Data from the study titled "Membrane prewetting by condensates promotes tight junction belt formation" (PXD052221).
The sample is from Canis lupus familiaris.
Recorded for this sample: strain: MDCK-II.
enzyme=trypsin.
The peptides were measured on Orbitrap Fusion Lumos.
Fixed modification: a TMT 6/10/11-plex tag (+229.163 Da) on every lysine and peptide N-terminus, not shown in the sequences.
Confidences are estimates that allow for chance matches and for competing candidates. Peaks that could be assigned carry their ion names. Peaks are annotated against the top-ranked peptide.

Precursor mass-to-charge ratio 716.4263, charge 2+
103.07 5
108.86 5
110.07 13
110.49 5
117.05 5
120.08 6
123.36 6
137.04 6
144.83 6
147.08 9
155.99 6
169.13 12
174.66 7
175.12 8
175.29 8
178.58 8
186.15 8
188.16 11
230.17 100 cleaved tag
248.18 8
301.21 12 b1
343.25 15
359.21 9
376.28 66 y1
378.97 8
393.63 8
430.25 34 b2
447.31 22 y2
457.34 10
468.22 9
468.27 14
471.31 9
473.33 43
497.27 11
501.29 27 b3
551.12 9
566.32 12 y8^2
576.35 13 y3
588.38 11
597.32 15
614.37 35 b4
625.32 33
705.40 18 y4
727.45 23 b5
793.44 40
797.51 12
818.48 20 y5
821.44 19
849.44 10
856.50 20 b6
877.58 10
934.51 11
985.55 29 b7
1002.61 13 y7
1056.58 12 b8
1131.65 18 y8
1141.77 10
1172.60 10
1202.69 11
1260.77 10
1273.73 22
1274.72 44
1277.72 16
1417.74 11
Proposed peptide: AEALLEEAK, probability 0.99
Modifications: only the fixed ones; Elemental formula: C58[13C]8H112N12[15N]2O20; Calculated mass: 1430.8386 Da; Precursor mass error: -0.4 ppm; Matched intensity: 45%; Backbone bonds with an ion: 8 of 8; Protein's organism: Canis lupus